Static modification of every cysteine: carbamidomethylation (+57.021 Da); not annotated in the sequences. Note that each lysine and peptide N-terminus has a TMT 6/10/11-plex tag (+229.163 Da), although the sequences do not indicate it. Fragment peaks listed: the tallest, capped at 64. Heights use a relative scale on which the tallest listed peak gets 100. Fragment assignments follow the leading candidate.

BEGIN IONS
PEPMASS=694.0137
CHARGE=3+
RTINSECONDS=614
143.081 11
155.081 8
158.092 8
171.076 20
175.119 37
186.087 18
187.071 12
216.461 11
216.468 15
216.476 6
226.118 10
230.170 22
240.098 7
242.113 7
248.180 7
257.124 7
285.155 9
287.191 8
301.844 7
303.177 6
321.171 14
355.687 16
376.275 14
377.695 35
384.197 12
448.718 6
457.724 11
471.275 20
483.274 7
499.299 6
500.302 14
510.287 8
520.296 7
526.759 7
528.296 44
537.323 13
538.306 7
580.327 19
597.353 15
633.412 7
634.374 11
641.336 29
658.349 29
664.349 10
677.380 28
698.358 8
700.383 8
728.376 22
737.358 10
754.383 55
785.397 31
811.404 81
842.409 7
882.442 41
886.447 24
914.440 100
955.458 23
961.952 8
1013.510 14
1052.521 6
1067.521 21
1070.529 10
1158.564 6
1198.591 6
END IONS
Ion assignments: y1 +R at 175.119, y3 +GA at 303.177, y7^2+ at 321.171, y8 +P[Oxidation] at 754.383, y8^2+ at 377.695, y9 +G at 811.404, y10 +A at 882.442, y12 +GQ at 1067.521, b1 +G at 287.191, b3 +PS at 471.275, b4 +G at 528.296, b6 +P[Oxidation]S at 728.376, b7 +G at 785.397, b8 +E at 914.440, b9 +V at 1013.510, b10 +G at 1070.529, b11 +Q at 1198.591, y1-17 at 158.092, y8-17 at 737.358, b4-18 at 510.287, b10-18 at 1052.521, a4 at 500.302, a6 at 700.383, a8 at 886.447, internal GP[Oxidation]-28 at 143.081, internal PG at 155.081, internal GP[Oxidation] at 171.076, internal GQ at 186.087, internal GE at 187.071, internal PSG at 242.113, internal GQA at 257.124, internal VGQ at 285.155, whole tag at 230.170
Proposed peptides:
1. GPSGP[Oxidation]SGEVGQAGP[Oxidation]PGP[Oxidation]AGAR - tentative, 50%
2. GPSGP[Oxidation]SGEVGQAGPP[Oxidation]GP[Oxidation]AGAR - speculative, 25%
The peaks do not settle the modification site.
Neutral mass: 2079.019 Da

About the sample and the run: Species of origin: Haliotis discus hannai. Recorded for this sample: run type: fraction series; material: cerebral ganglion; time of day: 00:00 (group D) and 12:00 (group L) mixed in TMT set. enzyme=trypsin. Measured on LTQ FT (HCD).